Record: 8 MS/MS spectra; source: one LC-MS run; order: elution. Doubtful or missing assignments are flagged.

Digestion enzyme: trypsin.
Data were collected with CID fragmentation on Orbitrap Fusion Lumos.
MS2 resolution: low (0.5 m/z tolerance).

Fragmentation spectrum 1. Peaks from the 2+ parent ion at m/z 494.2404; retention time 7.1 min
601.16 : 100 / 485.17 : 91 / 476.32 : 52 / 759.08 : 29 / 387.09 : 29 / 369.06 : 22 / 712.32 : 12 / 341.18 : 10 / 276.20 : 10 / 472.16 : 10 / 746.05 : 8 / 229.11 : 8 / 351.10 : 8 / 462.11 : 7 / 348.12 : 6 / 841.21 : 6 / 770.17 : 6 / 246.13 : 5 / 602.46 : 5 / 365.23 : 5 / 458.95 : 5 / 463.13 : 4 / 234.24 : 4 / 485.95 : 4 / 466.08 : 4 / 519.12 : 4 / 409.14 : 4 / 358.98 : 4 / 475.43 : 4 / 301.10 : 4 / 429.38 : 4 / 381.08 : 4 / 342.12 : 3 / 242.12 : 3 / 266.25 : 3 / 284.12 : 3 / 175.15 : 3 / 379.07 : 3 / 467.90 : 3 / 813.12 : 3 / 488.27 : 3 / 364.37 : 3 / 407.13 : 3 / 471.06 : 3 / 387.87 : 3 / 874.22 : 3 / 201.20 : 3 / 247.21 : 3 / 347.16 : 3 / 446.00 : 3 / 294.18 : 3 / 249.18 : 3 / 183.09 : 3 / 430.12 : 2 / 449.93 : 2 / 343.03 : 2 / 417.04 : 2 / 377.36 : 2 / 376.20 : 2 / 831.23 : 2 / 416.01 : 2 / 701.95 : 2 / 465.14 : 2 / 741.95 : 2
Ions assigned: 175.15: y1, 246.13: y2, 601.16: y5, 759.08: y7, 874.22: y8, 387.09: b4, 369.06: b4-H2O, 466.08: b5-H2O, 485.17: parent-H2O²⁺
Peptide: LDGTPEEAR - moderate, 75%; alternatively something unlisted - very weak, 25%

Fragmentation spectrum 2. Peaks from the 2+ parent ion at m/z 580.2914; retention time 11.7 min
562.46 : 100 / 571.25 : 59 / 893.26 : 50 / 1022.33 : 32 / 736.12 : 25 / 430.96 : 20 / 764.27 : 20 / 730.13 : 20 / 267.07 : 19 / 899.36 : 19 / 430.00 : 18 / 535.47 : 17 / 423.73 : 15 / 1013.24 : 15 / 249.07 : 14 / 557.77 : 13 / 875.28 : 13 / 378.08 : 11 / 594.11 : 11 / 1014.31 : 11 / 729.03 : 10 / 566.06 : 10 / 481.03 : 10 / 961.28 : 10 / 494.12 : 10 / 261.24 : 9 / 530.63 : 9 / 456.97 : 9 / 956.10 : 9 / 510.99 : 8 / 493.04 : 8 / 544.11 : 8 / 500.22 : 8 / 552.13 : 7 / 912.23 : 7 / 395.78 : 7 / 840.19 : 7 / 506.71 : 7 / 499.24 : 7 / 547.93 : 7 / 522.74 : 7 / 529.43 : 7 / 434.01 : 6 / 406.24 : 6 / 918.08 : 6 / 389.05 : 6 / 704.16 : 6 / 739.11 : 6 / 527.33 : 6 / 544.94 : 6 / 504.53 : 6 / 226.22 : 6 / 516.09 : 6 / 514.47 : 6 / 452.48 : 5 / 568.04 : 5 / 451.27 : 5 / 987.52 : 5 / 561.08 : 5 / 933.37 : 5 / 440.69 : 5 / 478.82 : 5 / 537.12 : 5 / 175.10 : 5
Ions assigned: none made
Peptide: unknown

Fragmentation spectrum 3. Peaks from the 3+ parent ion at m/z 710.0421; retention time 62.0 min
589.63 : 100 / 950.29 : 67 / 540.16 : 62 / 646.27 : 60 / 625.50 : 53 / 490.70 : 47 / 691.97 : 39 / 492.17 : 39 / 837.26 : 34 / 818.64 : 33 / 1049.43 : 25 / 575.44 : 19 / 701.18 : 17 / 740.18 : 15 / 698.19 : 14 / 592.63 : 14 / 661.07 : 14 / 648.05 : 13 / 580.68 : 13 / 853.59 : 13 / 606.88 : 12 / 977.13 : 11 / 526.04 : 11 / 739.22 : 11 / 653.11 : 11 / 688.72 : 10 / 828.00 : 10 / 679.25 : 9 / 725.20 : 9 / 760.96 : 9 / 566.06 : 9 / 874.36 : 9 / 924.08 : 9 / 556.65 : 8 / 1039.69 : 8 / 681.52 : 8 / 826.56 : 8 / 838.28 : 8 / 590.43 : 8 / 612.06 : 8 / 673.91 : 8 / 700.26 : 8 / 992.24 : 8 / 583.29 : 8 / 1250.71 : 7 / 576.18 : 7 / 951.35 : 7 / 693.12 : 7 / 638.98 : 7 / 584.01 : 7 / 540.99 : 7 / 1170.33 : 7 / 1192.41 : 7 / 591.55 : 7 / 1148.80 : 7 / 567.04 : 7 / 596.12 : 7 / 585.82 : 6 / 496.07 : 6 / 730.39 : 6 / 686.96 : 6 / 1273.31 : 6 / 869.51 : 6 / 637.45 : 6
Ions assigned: 492.17: y4, 837.26: y7, 950.29: y8, 1049.43: y9, 490.70: b9²⁺, 540.16: b10²⁺, 589.63: b11²⁺, 646.27: b12²⁺, 818.64: b15²⁺, 828.00: y15-H2O²⁺, 580.68: b11-H2O²⁺, 838.28: y7 M+1, 951.35: y8 M+1
Peptide: IRVSQHGSDVVIETDFGLR - strong, 90%
Intensity explained: 49%

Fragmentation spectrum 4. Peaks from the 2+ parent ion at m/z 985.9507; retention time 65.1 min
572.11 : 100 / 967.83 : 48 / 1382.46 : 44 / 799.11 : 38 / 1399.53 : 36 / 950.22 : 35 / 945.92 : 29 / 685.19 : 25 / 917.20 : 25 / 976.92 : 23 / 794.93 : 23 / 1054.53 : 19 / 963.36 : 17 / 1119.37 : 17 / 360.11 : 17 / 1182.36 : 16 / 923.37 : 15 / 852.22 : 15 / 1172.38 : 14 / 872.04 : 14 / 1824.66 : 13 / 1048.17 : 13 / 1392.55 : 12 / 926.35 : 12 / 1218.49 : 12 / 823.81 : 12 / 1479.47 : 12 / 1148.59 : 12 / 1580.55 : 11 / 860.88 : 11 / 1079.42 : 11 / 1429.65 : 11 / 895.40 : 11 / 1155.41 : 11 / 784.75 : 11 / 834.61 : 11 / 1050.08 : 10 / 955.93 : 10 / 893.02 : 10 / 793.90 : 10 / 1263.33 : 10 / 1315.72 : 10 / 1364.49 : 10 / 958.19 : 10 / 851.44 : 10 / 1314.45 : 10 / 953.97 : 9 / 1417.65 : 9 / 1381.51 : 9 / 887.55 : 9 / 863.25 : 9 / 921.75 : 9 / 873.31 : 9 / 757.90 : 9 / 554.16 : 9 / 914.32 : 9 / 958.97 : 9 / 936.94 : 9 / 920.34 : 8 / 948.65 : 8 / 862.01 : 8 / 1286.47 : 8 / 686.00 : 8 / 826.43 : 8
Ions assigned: 360.11: y3, 572.11: y5, 685.19: y6, 799.11: y7, 1148.59: y9, 1263.33: y10, 1392.55: y11, 1479.47: y12, 1580.55: y13, 921.75: y15²⁺, 1172.38: b9, 1286.47: b10, 1399.53: b11, 554.16: y5-H2O, 1155.41: b9-NH3, 1381.51: b11-H2O, 1382.46: b11-NH3, 976.92: parent-H2O²⁺, 686.00: y6 M+1
Peptide: QVYTSEDYWNLPDGQR - very strong, 99%
Intensity explained: 40%

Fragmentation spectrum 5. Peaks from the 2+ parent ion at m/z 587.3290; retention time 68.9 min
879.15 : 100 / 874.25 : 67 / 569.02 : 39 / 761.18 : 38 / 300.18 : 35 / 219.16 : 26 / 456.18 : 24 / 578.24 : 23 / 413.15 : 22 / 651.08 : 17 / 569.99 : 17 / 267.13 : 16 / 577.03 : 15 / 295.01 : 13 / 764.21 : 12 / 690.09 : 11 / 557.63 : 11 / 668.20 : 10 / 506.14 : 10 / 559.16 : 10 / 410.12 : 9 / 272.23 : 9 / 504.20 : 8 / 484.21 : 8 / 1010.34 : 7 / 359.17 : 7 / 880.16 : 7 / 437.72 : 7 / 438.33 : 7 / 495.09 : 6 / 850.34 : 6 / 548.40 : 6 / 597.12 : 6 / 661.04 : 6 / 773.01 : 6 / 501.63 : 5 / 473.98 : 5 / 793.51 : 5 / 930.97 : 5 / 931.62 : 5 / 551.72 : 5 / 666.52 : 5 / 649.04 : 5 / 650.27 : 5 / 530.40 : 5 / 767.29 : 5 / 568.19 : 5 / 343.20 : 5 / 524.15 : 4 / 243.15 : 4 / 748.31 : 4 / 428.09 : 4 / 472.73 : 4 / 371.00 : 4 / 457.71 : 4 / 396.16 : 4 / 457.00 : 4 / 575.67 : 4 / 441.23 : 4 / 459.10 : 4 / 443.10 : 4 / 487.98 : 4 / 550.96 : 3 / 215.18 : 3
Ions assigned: 506.14: y4, 577.03: y5, 690.09: y6, 761.18: y7, 874.25: y8, 300.18: b2, 413.15: b3, 484.21: b4, 597.12: b5, 668.20: b6, 487.98: y4-H2O, 559.16: y5-H2O, 272.23: a2, 456.18: a4, 578.24: parent-H2O²⁺
Peptide: LWIALAETEK - strong, 95%
Intensity explained: 39%

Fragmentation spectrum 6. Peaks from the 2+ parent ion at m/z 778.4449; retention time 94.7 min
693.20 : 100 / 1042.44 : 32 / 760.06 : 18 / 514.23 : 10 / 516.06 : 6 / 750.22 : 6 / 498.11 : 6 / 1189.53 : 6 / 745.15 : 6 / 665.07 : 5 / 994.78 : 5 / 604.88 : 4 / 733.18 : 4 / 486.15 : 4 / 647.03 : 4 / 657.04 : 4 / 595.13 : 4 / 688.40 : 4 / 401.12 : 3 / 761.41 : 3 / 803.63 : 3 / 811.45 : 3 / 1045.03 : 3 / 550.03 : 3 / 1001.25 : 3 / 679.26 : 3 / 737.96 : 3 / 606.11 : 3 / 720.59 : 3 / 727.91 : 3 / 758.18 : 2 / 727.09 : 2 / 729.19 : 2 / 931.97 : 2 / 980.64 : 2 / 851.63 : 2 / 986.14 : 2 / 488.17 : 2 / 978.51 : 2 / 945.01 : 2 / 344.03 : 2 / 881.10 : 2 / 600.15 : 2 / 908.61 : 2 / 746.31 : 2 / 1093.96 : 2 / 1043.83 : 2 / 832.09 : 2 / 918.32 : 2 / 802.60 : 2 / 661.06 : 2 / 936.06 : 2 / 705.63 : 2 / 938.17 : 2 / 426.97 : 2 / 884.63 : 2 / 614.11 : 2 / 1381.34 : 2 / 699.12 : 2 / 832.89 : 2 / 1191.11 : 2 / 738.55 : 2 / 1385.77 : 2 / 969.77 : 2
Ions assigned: 688.40: y7, 1042.44: y11, 1189.53: y12, 693.20: y14²⁺, 514.23: b5, 811.45: b8, 486.15: a5
Peptide: GIPVFPISGVSGQGLK - strong, 90%
Intensity explained: 48%

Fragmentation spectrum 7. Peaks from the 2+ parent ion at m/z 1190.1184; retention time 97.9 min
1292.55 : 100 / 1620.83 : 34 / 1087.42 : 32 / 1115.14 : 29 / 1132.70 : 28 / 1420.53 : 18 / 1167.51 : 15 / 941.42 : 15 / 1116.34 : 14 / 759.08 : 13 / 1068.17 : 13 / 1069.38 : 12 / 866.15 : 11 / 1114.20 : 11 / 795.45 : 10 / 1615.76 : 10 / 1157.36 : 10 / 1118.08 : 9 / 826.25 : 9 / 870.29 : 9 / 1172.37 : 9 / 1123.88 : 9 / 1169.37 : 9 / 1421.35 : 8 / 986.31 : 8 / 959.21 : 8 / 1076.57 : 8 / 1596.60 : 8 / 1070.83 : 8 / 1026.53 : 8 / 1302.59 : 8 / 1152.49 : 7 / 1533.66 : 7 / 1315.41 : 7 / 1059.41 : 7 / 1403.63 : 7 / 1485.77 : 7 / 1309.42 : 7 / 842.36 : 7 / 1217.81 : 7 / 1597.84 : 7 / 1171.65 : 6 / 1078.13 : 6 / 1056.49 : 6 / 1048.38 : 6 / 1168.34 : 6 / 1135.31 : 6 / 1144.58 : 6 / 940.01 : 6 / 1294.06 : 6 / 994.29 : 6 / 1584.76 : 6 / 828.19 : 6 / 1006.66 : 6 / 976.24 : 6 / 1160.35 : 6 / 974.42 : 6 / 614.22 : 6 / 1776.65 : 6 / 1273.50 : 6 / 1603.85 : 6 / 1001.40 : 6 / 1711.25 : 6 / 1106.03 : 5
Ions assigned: 795.45: y7, 866.15: y8, 994.29: y10, 1292.55: y13, 1420.53: y14, 1533.66: y15, 959.21: b10, 1087.42: b11, 1584.76: b17, 976.24: y10-H2O, 1403.63: y14-NH3, 828.19: b9-H2O, 941.42: b10-H2O, 1167.51: b12-NH3, 1059.41: a11, 1485.77: a16, 1168.34: b12-NH3 M+1, 1421.35: y14 M+1
Peptide: VITGFAGVTLQPNSGAAGEYTGLR - strong, 90%
Intensity explained: 40%

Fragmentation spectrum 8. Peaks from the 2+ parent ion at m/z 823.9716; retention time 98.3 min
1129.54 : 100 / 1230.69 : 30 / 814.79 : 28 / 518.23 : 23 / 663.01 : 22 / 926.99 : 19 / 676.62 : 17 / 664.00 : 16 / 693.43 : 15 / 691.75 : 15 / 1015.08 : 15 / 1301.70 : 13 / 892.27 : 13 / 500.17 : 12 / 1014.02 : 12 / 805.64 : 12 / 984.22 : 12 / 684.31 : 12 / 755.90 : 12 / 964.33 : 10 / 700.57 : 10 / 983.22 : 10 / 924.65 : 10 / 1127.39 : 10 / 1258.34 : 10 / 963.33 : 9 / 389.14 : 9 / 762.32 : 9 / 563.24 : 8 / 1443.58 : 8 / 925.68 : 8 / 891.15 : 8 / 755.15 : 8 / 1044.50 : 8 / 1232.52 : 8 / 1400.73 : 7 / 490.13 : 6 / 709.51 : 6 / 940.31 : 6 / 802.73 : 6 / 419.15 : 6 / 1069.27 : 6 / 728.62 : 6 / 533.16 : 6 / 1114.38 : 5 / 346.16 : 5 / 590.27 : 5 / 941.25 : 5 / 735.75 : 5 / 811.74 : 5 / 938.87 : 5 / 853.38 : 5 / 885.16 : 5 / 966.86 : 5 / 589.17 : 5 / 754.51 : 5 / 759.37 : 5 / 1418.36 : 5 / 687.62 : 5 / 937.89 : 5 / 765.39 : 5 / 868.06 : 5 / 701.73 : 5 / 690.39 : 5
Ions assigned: 533.16: y5, 1129.54: y11, 1230.69: y12, 1301.70: y13, 1400.73: y14, 346.16: b3, 518.23: b5, 500.17: b5-H2O, 389.14: a4, 490.13: a5, 814.79: parent-H2O²⁺
Peptide: FVVATPTSIVVEGISK - moderate, 65%; alternatively something unlisted - very weak, 35%